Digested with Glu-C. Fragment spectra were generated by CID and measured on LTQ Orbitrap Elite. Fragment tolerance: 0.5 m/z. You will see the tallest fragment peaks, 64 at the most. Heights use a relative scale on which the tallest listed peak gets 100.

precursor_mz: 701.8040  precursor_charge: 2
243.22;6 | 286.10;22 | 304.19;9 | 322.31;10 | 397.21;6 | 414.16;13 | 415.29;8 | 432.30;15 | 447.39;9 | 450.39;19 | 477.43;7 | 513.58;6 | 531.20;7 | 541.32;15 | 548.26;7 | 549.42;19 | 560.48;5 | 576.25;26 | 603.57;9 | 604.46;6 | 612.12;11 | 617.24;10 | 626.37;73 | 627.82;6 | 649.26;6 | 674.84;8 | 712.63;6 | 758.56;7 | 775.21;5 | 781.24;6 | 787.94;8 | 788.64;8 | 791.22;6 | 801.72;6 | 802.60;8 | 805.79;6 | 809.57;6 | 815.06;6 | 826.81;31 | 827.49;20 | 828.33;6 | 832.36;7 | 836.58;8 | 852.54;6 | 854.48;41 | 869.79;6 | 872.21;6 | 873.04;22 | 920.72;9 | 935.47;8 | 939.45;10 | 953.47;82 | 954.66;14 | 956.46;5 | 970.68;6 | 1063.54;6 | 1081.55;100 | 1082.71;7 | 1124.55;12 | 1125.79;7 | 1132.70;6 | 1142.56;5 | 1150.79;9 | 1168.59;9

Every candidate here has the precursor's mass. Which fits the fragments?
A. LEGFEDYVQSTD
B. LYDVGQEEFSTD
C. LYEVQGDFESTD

LEGFEDYVQSTD (A). Match counts for b and y ions: 13 for A, 5 for B and 4 for C.

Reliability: 0.99
Fragment matches: b2 at 243.22, y3-18 at 304.19, y3 at 322.31, y4-18 at 432.30, b4 at 447.39, y4 at 450.39, a5 at 548.26, y5 at 549.42, b5 at 576.25, y6 at 712.63, y7-18 at 809.57, y7 at 827.49, y7 13C at 828.33, b7-18 at 836.58, b7 at 854.48, b8-18 at 935.47, y8-17 at 939.45, b8 at 953.47, b8 13C at 954.66, y8 at 956.46, b9-18 at 1063.54, b9 at 1081.55, b9 13C at 1082.71, y10-18 at 1142.56, b10-18 at 1150.79, b10 at 1168.59